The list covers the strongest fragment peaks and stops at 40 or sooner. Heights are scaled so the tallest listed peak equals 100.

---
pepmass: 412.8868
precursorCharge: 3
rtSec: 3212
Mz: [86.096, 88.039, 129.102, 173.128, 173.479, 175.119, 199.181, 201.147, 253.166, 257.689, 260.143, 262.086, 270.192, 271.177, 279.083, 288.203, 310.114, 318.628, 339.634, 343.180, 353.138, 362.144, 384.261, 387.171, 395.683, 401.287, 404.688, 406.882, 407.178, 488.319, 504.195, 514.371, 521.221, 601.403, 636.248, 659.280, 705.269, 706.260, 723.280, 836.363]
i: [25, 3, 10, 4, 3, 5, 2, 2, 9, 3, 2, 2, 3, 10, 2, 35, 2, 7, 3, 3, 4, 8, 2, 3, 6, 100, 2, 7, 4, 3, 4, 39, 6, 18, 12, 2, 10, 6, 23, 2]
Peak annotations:
- imm. L/I, 86.096
- imm. D, 88.039
- y3++, 201.147
- y4++, 257.689
- b2, 260.143
- int. M[Oxidation]N, 262.086
- y2-H2O, 270.192
- y2-NH3, 271.177
- int. MM[Oxidation], 279.083
- y2, 288.203
- b5-NH3++, 310.114
- b5++, 318.628
- b3-CH4SO, 343.180
- b6-H2O++, 353.138
- b6++, 362.144
- y3-NH3, 384.261
- y3, 401.287
- precursor-H2O+++, 406.882
- b3, 407.178
- b4-NH3, 504.195
- y4, 514.371
- b4, 521.221
- y5, 601.403
- b5, 636.248
- b6-CH4SO, 659.280
- b6-H2O, 705.269
- b6-NH3, 706.260
- b6, 723.280
- b7, 836.363
Match: KMM[Oxidation]NDSILRL (prob. 90%) or KM[Oxidation]MNDSILRL (prob. 5%)
Same sequence; the site is what is uncertain.
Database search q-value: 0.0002
Species: Homo sapiens
Order taken from the database: K1-M2, R9-L10

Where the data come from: Source organism: Homo sapiens. Recorded for this sample: run type: fraction series; strain: SK-N-MC expressing HLA-A*02:01; material: cells; health: Ewing sarcoma; treatment: interferon gamma; dose: 100 IU/mL; time: 24 h; extract: HLA class I peptides (bb7.2 immunoprecipitation); fraction: 5. The experiment did not involve protease digestion of the sample. Fragmentation was carried out by HCD, with Orbitrap Fusion as the instrument.